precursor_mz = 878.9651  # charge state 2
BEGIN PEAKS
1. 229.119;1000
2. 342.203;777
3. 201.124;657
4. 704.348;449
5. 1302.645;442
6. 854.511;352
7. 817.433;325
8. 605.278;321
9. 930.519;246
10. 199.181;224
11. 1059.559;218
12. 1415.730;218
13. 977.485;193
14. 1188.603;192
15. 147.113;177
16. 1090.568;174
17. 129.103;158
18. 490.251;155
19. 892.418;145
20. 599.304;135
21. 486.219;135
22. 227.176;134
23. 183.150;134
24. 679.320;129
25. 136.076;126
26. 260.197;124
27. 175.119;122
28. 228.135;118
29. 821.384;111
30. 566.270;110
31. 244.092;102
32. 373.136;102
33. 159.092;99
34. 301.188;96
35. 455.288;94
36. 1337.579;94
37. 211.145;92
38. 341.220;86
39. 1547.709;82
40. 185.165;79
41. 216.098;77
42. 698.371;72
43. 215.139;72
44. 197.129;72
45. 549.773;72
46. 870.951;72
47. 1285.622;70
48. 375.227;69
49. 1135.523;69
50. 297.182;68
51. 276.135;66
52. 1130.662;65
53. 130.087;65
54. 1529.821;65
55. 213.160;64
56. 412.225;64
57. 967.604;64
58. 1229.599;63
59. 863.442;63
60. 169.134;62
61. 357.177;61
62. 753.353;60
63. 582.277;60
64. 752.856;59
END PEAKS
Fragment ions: 229.119 b2; 342.203 b3; 201.124 a2; 704.348 y6; 1302.645 y11; 817.433 y7; 605.278 y5; 930.519 y8; 199.181 int(IL-CO); 1059.559 y9; 1415.730 y12; 1188.603 y10; 147.113 y1; 129.103 y1-H2O; 490.251 y4; 486.219 int(LNEE); 227.176 int(IL); 260.197 y2; 228.135 int(LN); 244.092 int(NE); 373.136 int(NEE); 455.288 b4; 341.220 int(LLN); 185.165 int(IV-CO); 216.098 int(NE-CO); 698.371 b6; 1285.622 y11-NH3; 375.227 y3; 130.087 y1-NH3; 213.160 int(IV); 357.177 int(LNE)
Interpretation: DILLNEELIVDDDLK
Assignment confidence: 0.99
Modifications: none; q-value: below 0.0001; Protein match: Cro/Cl family transcriptional regulator (GPY51_14315, A0A6L9JL71)

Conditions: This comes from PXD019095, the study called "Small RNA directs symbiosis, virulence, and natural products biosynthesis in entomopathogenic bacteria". The sample was obtained from Photorhabdus laumondii. The protease used was trypsin. The spectra were recorded on Q Exactive.